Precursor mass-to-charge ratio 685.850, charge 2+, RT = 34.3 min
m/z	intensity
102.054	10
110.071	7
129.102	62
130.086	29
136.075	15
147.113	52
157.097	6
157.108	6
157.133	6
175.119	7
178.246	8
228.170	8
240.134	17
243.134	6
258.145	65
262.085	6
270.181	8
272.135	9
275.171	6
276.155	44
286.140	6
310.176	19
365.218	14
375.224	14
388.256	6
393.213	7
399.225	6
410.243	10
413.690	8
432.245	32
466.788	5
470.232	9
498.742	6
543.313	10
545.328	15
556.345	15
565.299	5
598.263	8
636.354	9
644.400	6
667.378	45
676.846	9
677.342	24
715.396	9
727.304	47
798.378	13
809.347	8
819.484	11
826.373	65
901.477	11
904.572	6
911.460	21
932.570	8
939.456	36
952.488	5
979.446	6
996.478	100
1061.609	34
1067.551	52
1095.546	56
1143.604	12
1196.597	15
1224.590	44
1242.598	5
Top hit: RDYYEVLGVEK
Match confidence: near certain
Mods: none
Molecular formula: C62H95N15O20
Intensity explained: 74%
Backbone bonds with an ion: 8 of 10
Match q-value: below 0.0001
Source protein: Chaperone protein DnaJ (dnaJ, A0A3R7XKN5)
Position in protein: 4-14
Organism: Prevotella intermedia
Observed mass: 1369.685 Da
Annotation:
* 996.478 = b8
* 826.373 = b6
* 258.145 = y2-H2O
* 129.102 = y1-H2O
* 1095.546 = b9
* 147.113 = y1
* 1067.551 = a9
* 727.304 = b5
* 276.155 = y2
* 1224.590 = b10
* 939.456 = b7
* 432.245 = y4
* 130.086 = y1-NH3
* 677.342 = precursor-NH3 2+
* 911.460 = a7
* 1196.597 = a10
* 545.328 = y5
* 136.075 = immonium Y
* 375.224 = y3
* 798.378 = a6
* 102.054 = immonium E
* 470.232 = b7 2+
* 272.135 = b2
* 676.846 = precursor-H2O 2+
* 270.181 = int VLG
* 413.690 = b6 2+
* 598.263 = b4
* 809.347 = b6-NH3
* 498.742 = b8 2+
* 157.097 = int GV
* 979.446 = b8-NH3
* 644.400 = y6
* 399.225 = int EVLG
* 286.140 = int GVE

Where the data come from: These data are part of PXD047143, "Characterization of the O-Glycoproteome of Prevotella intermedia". Species: Prevotella intermedia ATCC 25611 = DSM 20706. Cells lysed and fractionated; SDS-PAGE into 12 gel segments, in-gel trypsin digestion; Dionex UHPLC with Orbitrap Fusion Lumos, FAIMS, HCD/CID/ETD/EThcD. Conditions of this sample: strain: ATCC 25611. The protease used was trypsin. Instrument of acquisition: Orbitrap Fusion Lumos.